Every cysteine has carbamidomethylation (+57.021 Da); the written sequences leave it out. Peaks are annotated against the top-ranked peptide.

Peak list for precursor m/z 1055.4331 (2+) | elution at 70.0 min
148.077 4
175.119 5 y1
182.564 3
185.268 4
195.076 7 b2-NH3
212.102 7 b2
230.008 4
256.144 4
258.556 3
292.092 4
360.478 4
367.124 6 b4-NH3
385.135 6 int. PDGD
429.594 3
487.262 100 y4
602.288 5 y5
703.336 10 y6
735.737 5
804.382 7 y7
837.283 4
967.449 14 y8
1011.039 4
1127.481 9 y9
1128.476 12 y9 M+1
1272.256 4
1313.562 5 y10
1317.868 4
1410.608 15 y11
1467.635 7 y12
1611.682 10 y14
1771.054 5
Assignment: NPDGDSGGPWCYTTDPNTR (0.99)
Precursor mass error: +1.1 ppm
Bond coverage: 12 of 18
From protein: Plasminogen (plg, A0A8C4EPU0)
Species: Dicentrarchus labrax
Order not fixed by the main ion series: N1-P2, D3-D5, S6-G7, P16-T18

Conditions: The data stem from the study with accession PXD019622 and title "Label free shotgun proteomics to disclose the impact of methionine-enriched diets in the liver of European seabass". Material from Dicentrarchus labrax was analysed. European seabass juveniles were fed plant-based diets with four dietary methionine levels (0.77%, 1%, 1.36% and 1.66% w/w; 1% is the reference diet) for 85 days in triplicate tanks. Liver proteomes of three fish per tank (nine per diet) were compared by label-free shotgun proteomics to assess the hepatic response to methionine supplementation. Experimental condition: material: liver; time: 85 days of feeding. Protease for the digest: trypsin. The mass spectrometer used for acquisition was Q Exactive.